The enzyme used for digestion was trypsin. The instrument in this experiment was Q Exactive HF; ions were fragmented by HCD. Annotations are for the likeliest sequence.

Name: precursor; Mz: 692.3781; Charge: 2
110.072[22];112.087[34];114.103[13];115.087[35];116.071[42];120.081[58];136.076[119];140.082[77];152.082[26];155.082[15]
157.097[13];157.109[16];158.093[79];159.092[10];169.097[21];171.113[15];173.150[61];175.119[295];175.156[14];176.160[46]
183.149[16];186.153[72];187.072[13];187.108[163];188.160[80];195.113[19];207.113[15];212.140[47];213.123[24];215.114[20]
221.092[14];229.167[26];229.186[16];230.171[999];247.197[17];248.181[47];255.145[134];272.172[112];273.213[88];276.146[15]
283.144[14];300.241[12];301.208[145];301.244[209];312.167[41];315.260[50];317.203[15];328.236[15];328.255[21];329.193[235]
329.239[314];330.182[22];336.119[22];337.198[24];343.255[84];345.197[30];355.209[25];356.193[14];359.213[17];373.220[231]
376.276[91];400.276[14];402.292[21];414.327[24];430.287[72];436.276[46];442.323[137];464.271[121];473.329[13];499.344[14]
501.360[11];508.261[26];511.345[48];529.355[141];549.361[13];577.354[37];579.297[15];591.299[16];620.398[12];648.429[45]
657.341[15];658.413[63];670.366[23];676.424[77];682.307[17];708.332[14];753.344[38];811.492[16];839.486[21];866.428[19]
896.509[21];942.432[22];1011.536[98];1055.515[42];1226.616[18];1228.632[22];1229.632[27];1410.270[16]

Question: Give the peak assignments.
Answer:
* 112.087 = imm R-NH3
* 120.081 = imm F
* 136.076 = imm Y
* 157.109 = y1-H2O
* 158.093 = y1-NH3
* 175.119 = y1
* 230.171 = cleaved tag
* 255.145 = y2-NH3
* 272.172 = y2
* 301.244 = a1
* 329.239 = b1
* 336.119 = int(YGD)
* 355.209 = y3-H2O
* 356.193 = y3-NH3
* 373.220 = y3
* 414.327 = a2
* 442.323 = b2
* 501.360 = a3
* 511.345 = b3-H2O
* 529.355 = b3
* 648.429 = a4
* 658.413 = b4-H2O
* 676.424 = b4
* 708.332 = y6
* 811.492 = a5
* 839.486 = b5
* 896.509 = b6
* 942.432 = y8
* 1011.536 = b7
* 1055.515 = y9

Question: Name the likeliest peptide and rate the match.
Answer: [+229.1629]-VLSFYGDTPR
How sure: 99%